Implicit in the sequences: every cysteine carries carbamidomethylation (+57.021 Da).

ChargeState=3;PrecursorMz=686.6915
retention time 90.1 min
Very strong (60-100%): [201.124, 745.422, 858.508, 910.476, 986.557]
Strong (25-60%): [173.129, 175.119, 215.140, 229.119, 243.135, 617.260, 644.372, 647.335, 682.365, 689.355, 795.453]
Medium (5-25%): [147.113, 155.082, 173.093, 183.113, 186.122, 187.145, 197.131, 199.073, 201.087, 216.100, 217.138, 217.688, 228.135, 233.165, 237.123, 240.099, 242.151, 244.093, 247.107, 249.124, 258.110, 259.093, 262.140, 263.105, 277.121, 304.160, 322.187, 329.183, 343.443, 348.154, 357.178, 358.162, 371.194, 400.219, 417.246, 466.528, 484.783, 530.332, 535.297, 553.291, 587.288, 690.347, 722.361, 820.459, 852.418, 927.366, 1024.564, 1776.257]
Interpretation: DLEQMLENVQLTNILER
Confidence in the match: confident
Could also be: n/a
Theoretical neutral mass: 2057.0463 Da
Error: +3.1 ppm
Observed mass: 2057.053 Da
Order taken from the database: D1-L2, Q4-M5, L6-V9
Interpreted peaks:
- y1, 175.119
- a2, 201.124
- b2, 229.119
- y2, 304.160
- internal-LTN, 329.183
- internal-LEN, 357.178
- b3, 358.162
- internal-LEQ, 371.194
- y3-NH3, 400.219
- y3, 417.246
- y8-H2O 2+, 484.783
- y4, 530.332
- b5, 617.260
- y5, 644.372
- y6, 745.422
- y7, 858.508
- y8, 986.557

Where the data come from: Enzymatic digestion was performed using trypsin. MS/MS fragmentation: HCD.